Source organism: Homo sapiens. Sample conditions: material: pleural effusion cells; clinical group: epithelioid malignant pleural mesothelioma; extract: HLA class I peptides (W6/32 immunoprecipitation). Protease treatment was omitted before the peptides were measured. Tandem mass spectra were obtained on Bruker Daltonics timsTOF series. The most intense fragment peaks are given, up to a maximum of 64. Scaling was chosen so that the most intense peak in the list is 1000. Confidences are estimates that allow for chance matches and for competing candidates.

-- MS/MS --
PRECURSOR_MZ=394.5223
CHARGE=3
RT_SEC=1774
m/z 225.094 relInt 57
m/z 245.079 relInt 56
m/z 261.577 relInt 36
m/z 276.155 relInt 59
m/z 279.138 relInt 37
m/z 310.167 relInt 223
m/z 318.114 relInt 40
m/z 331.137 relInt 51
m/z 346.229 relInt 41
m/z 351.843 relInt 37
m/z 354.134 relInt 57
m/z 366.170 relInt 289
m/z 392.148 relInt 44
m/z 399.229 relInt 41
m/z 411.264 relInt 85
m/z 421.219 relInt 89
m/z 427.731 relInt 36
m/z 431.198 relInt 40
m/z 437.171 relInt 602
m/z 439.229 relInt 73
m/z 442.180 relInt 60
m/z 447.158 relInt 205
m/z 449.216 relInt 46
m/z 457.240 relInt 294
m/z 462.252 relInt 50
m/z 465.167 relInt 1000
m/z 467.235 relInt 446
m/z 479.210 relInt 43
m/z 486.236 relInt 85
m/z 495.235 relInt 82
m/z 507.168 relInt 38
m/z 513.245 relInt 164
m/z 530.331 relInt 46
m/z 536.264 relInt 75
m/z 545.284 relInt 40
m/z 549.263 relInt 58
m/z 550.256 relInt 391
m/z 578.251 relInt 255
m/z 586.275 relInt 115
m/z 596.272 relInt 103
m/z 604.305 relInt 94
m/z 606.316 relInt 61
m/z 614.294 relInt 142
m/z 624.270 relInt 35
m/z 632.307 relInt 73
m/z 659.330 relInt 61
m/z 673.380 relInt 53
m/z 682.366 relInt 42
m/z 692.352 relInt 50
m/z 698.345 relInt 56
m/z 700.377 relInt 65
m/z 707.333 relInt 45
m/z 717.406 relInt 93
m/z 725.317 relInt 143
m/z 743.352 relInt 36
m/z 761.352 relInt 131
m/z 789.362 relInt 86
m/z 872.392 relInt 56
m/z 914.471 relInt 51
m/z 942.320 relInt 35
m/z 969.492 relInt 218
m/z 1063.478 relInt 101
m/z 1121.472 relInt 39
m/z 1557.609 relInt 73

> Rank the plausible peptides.
[Gln->pyro-Glu]-QTDHLFFKY
Confidence: 0.99

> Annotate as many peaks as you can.
310.17: y2 | 354.13: int TDH | 366.17: int DHL | 427.73: y6++ | 437.17: a4 | 439.23: y3-H2O | 447.16: b4-H2O | 457.24: y3 | 465.17: b4 | 513.25: int DHLF | 545.28: int HLFF | 550.26: a5 | 578.25: b5 | 604.31: y4 | 700.38: y5-NH3 | 717.41: y5 | 725.32: b6 | 872.39: b7 | 969.49: y7

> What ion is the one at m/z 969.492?
m/z 969.492 is identified as y7, representing the last 7 residues (DHLFFKY), charge 1+.

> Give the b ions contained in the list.
b4, b5, b6 and b7.

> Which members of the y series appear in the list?
y2, y3, y4, y5, y6 and y7.